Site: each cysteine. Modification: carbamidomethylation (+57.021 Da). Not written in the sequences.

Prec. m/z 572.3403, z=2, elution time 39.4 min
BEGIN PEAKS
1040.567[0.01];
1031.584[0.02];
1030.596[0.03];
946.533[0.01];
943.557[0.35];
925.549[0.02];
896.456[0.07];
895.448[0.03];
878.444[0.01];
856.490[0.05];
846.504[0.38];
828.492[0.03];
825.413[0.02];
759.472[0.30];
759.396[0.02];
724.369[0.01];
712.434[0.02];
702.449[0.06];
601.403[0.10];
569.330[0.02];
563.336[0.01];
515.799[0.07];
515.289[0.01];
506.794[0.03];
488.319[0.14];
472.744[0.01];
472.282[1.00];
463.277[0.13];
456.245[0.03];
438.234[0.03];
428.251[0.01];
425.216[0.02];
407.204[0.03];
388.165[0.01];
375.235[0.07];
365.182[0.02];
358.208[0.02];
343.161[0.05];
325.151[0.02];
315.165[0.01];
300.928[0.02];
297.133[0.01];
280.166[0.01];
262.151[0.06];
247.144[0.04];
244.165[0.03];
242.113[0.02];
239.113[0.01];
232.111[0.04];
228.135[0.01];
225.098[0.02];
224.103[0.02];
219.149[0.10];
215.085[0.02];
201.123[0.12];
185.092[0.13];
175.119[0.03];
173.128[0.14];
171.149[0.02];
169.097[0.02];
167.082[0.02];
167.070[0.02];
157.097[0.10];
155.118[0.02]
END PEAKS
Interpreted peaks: SP-CO internal = 157.097; SP-H2O internal = 167.082; a2 = 173.128; y1 = 175.119; SP internal = 185.092; b2 = 201.123; PSG-H2O internal = 224.103; PSG internal = 242.113; y2 = 262.151; b3-H2O = 280.166; PSGT internal = 343.161; y3-NH3 = 358.208; y3 = 375.235; PSGTI internal = 456.245; y9-H2O++ = 463.277; y9++ = 472.282; y4 = 488.319; y10-H2O++ = 506.794; y10++ = 515.799; prec-H2O++ = 563.336; PSGTIL internal = 569.330; y5 = 601.403; y6 = 702.449; y7 = 759.472; y8-H2O = 828.492; y8 = 846.504; y9-H2O = 925.549; y9 = 943.557; y10 = 1030.596
Interpretation: LSPSGTILLSR, very strong
Precursor mass error: +0.1 ppm | Matched intensity: 81% | Bonds covered: 10 of 10

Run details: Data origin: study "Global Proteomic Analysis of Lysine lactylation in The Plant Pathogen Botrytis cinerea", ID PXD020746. Proteome-wide survey of lysine lactylation in the necrotrophic plant pathogen Botrytis cinerea. Mycelial proteins from a pooled set of cultures were digested, lactylated peptides were enriched with a pan anti-lactyllysine antibody and identified by LC-MS/MS; there is no comparison between conditions. The sample: organism: Botrytis cinerea; strain: B05.10; material: mycelium; genotype: wild type; medium: YEPD; extract: anti-lactyllysine enriched tryptic peptides. The peptides result from digestion with trypsin. The peptide ions were fragmented by HCD; the mass spectrometer was Q Exactive HF.